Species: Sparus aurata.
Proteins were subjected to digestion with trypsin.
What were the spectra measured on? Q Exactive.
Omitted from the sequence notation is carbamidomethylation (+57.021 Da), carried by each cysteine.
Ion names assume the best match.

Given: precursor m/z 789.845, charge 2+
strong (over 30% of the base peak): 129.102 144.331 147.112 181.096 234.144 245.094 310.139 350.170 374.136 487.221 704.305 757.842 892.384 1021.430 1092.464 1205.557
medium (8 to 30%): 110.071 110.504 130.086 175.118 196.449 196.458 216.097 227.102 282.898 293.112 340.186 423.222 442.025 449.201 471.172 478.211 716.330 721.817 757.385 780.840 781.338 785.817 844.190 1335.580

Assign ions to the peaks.
- 147.112: y(1) +K
- 234.144: y(2) +S
- 478.211: y(4) +ED
- 704.305: y(6) +PE
- 892.384: y(8) +ST
- 1021.430: y(9) +E
- 1092.464: y(10) +A
- 1205.557: y(11) +L
- 716.330: y(13)^2 +PE
- 245.094: b(2) +M[+15.9949]P
- 374.136: b(3) +E
- 487.221: b(4) +L
- 129.102: y(1)-H2O
- 130.086: y(1)-NH3
- 181.096: b(2)-CH4SO
- 310.139: b(3)-CH4SO
- 423.222: b(4)-CH4SO
- 757.842: precursor-CH4SO^2
- 780.840: precursor-H2O^2
- 781.338: precursor-NH3^2
- 227.102: int PE
- 340.186: int PEL
- 471.172: int PEED

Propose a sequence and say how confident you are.
M[+15.9949]PELAESTPEEDSK
P(correct): 99%

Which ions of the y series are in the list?
y1, y2, y4, y6, y8, y9, y10, y11 and y13.

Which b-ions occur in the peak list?
b2, b3 and b4.

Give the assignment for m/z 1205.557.
Peak m/z 1205.557 -> y(11): the last 11 residues (LAESTPEEDSK), charge 1+.